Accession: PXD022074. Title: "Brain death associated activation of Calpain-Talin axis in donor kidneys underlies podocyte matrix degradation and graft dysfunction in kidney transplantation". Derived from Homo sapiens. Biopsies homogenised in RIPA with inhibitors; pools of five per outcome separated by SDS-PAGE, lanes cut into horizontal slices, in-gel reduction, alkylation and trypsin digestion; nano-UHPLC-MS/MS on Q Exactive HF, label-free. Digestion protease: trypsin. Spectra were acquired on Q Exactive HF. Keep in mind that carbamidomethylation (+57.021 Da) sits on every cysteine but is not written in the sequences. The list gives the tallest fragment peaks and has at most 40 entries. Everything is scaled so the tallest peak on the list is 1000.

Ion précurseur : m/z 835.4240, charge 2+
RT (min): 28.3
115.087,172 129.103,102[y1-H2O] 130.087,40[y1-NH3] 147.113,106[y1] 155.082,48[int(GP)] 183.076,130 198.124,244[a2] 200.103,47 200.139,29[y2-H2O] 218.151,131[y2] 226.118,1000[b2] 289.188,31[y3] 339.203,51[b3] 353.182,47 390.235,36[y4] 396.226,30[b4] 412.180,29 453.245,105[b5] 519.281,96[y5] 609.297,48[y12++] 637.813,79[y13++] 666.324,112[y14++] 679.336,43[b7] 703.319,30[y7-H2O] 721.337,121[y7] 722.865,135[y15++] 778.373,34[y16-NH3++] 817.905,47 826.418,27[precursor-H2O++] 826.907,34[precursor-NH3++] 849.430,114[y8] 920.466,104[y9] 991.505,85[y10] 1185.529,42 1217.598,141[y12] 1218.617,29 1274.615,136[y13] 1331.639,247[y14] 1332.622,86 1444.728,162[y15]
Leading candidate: [+26.0157]-AQLGGPEAAKSDETAAK [medium, 80%]
Precursor neutral mass: 1668.833 Da